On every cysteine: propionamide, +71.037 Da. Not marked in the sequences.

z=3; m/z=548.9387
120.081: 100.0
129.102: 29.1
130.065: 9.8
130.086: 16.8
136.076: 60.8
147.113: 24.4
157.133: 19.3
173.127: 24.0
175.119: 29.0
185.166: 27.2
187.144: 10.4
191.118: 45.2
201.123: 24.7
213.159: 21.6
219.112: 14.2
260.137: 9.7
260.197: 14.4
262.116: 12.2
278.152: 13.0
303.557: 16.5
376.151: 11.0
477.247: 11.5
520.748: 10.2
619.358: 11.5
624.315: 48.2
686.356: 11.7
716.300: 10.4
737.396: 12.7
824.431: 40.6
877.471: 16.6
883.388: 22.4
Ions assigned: y1 +K at 147.113, y2 +M at 278.152, y4 +QA at 477.247, y5 +F at 624.315, y6 +L at 737.396, y7 +S at 824.431, b3 +DPY at 376.151, y1-H2O at 129.102, y1-NH3 at 130.086, int IS-CO at 173.127, int IS at 201.123, immonium F at 120.081, immonium Y at 136.076
ID: DPYSGSTISLFQAMK
Probability correct: 0.99
Formula: C73H113N17O24S
Theoretical neutral mass: 1643.7865 Da
Precursor mass error: +4.7 ppm
Intensity explained: 57%
Backbone bonds with an ion: 7 of 14
From protein: Plectin (PLEC, A0A3Q1MRS3)
Species: Bos taurus
Measured neutral mass: 1643.794 Da
Order not fixed by the main ion series: D1-Y3, S4-I8, Q12-A13

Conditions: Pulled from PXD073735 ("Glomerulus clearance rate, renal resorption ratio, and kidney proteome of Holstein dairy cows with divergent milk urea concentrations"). Sample source (organism): Bos taurus. The sample: strain: German Holstein; material: kidney cortex and medulla; medium: total mixed ration, 15% crude protein. Peptides were produced with trypsin as the protease. The measurements were made on Q Exactive HF.